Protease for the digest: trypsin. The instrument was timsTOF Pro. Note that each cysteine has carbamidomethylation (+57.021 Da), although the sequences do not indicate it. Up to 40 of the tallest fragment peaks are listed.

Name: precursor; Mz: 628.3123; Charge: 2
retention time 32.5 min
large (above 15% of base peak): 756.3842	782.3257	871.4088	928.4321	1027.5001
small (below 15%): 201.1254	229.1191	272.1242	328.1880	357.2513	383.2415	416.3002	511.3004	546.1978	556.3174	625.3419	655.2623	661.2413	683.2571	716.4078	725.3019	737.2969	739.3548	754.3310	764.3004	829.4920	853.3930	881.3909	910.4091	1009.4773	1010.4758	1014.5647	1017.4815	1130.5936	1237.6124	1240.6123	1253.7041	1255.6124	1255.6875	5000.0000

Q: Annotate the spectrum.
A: a2 = 201.1254, b2 = 229.1191, int. VGD = 272.1242, b3 = 328.1880, y3 = 383.2415, y4 = 511.3004, y5 = 625.3419, y6-NH3 = 739.3548, y6 = 756.3842, y7-H2O = 853.3930, y7 = 871.4088, y8 = 928.4321, y9-NH3 = 1010.4758, y9 = 1027.5001, prec = 1255.6124

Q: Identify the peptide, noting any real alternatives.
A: {"DLVGDMNQHVK": "99%"}

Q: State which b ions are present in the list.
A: b2 and b3.

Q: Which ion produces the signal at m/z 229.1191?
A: At m/z 229.1191: b2, corresponding to the first 2 residues (DL), charge 1+.

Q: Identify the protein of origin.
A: Protein HGH1 homolog (EDS130_LOCUS12961, A0A814E6G1, Adineta ricciae), residues 334 to 344; number of other genes with the same peptide: 3.